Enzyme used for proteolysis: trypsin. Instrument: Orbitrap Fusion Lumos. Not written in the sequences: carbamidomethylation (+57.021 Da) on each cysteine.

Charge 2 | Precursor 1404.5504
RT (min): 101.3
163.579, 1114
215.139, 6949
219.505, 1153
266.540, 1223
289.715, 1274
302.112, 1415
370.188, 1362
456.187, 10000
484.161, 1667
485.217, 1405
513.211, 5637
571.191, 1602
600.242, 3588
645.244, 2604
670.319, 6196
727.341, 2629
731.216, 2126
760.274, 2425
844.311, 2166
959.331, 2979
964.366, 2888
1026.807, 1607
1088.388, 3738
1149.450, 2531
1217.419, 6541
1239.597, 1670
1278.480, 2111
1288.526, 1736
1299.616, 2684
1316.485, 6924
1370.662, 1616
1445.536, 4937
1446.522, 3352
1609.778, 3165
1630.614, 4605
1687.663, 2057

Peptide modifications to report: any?
None.

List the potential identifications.
GCHESCLDEEVEGQGFCSGPGWDPV
Estimated confidence: 99%

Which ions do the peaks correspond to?
y2: 215.139
internal WD: 302.112
internal PGWD: 456.187
b4: 484.161
b5: 571.191
y6: 670.319
y7: 727.341
b6: 731.216
b7: 844.311
b8: 959.331
b9: 1088.388
b10: 1217.419
y12-H2O: 1288.526
b11: 1316.485
b12: 1445.536
b14: 1630.614

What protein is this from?
Tripeptidyl-peptidase 1 (TPP1, O14773), residues 521 to 545.